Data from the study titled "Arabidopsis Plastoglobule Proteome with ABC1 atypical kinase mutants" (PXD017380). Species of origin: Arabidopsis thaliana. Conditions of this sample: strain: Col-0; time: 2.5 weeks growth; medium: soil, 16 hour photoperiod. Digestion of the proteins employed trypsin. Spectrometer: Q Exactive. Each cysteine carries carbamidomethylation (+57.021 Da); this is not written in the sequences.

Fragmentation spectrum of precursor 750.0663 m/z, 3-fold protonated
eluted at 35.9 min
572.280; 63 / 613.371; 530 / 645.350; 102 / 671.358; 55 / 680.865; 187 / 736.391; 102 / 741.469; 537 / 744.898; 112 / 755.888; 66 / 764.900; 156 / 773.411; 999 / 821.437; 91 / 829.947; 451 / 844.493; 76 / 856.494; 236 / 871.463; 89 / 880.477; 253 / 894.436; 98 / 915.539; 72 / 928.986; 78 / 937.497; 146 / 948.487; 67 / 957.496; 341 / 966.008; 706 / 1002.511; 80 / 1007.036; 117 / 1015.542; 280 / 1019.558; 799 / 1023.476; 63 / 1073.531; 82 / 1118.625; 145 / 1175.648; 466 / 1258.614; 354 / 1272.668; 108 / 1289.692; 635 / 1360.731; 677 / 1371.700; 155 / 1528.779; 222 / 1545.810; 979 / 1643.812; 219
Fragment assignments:
613.371 y5
741.469 y6 +K
856.494 y7 +D
1019.558 y8 +Y
1118.625 y9 +V
1175.648 y10 +G
1289.692 y11 +N
645.350 y11++
1360.731 y12 +A
680.865 y12++
744.898 y13++ +Q
1545.810 y14 +G
773.411 y14++
829.947 y15++ +I
880.477 y16++ +T
937.497 y17++ +N
966.008 y18++ +G
1015.542 y19++ +V
1272.668 y11-NH3
736.391 y13-NH3++
1528.779 y14-NH3
764.900 y14-NH3++
821.437 y15-NH3++
871.463 y16-H2O++
928.986 y17-NH3++
957.496 y18-NH3++
1007.036 y19-NH3++
572.280 b6-H2O
Proposed sequence: AFVGNTIGQANGVYDKPLDLR (0.99)
Mods: none
Monoisotopic mass: 2247.1648 Da
Precursor error: +5.5 ppm
Backbone bonds with an ion: 15 of 20
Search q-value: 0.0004
Neutral mass: 2247.177 Da
Order taken from the database: A1-F2, P17-R21